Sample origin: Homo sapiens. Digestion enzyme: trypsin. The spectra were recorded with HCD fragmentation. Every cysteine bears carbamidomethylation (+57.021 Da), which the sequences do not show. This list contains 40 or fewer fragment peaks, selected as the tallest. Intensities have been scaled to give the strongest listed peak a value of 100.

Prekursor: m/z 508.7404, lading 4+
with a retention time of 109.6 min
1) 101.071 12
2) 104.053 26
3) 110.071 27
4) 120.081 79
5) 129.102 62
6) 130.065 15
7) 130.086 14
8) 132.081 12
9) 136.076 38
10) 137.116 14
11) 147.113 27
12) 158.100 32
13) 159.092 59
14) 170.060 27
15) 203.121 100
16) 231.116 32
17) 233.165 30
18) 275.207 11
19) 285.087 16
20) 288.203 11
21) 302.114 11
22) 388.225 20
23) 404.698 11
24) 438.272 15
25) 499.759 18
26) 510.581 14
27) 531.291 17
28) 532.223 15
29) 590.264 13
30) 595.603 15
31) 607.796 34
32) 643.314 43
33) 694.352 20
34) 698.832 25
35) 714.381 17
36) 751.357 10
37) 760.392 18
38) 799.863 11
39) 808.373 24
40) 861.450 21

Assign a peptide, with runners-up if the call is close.
MVWDSQASEHFFEYKK
Match confidence: high

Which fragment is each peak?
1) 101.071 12 imm(Q)
2) 104.053 26 imm(M)
3) 110.071 27 imm(H)
4) 120.081 79 imm(F)
5) 129.102 62 y1-H2O
6) 130.065 15 ?
7) 130.086 14 y1-NH3
8) 132.081 12 ?
9) 136.076 38 imm(Y)
10) 137.116 14 ?
11) 147.113 27 y1
12) 158.100 32 ?
13) 159.092 59 imm(W)
14) 170.060 27 ?
15) 203.121 100 a2
16) 231.116 32 b2
17) 233.165 30 ?
18) 275.207 11 y2
19) 285.087 16 ?
20) 288.203 11 ?
21) 302.114 11 int WD
22) 388.225 20 ?
23) 404.698 11 ?
24) 438.272 15 y3
25) 499.759 18 y7(2+)
26) 510.581 14 ?
27) 531.291 17 ?
28) 532.223 15 b4
29) 590.264 13 ?
30) 595.603 15 ?
31) 607.796 34 y9(2+)
32) 643.314 43 y10(2+)
33) 694.352 20 ?
34) 698.832 25 y11-NH3(2+)
35) 714.381 17 y5
36) 751.357 10 ?
37) 760.392 18 ?
38) 799.863 11 y13-NH3(2+)
39) 808.373 24 y13(2+)
40) 861.450 21 y6